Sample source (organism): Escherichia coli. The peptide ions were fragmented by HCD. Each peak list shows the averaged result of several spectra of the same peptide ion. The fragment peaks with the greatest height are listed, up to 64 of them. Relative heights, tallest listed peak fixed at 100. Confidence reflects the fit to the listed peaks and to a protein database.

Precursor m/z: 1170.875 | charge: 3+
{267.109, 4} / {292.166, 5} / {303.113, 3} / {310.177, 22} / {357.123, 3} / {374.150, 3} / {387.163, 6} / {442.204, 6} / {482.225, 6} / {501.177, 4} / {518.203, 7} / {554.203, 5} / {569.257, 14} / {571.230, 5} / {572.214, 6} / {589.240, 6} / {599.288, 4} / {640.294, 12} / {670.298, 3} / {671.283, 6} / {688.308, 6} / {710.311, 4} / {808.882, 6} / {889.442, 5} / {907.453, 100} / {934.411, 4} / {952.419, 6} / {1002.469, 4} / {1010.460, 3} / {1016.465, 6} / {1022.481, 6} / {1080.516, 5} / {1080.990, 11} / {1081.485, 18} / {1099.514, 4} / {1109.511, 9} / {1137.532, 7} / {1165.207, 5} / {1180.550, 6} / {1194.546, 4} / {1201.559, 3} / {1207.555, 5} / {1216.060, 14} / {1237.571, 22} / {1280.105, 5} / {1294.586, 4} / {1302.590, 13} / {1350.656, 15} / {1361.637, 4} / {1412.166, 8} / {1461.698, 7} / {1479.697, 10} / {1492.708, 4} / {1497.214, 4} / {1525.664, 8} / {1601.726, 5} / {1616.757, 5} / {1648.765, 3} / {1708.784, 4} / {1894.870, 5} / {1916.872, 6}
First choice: SQGNMAVTYKPLSDSEWHELGASDPGLASGDYK (99%)
Chemical formula: C152H228N40O54S
Monoisotopic mass: 3509.6045 Da
Intensity explained: 88%
Bond coverage: 21 of 32
Residues whose order the peaks leave open: S1-N4, P11-D14, S15-E16, P25-L27, G30-D31, Y32-K33
Peak assignments:
ion	m/z
y9	907.45
y13	1237.57
y2	310.18
b19²⁺ 13C	1081.49
y14	1350.66
y23²⁺	1216.06
y5	569.26
b24²⁺	1302.59
y6	640.29
b19²⁺	1080.99
y15	1479.70
y11	1109.51
y26²⁺	1412.17
b5	518.20
b20²⁺	1137.53
y27²⁺	1461.70
b7-NH3	671.28
b6-NH3	572.21
b7	688.31
b18²⁺	1016.47
y16²⁺	808.88
b9	952.42
b6	589.24
y4	482.23
y12	1180.55
y10	1022.48
b4	387.16
y24²⁺	1280.11
parent-NH3³⁺	1165.21
y23-NH3²⁺	1207.56
y16	1616.76
b6-H2O	571.23
y2-H2O	292.17
y9-H2O	889.44
b10	1080.52
b17	1894.87
y28²⁺	1497.21
b14	1492.71
b16	1708.78
y25²⁺	1361.64
b5-NH3	501.18
b9-H2O	934.41
internal HE	267.11
internal GNMA	374.15
b22²⁺	1201.56
b7-H2O	670.30
internal GNM	303.11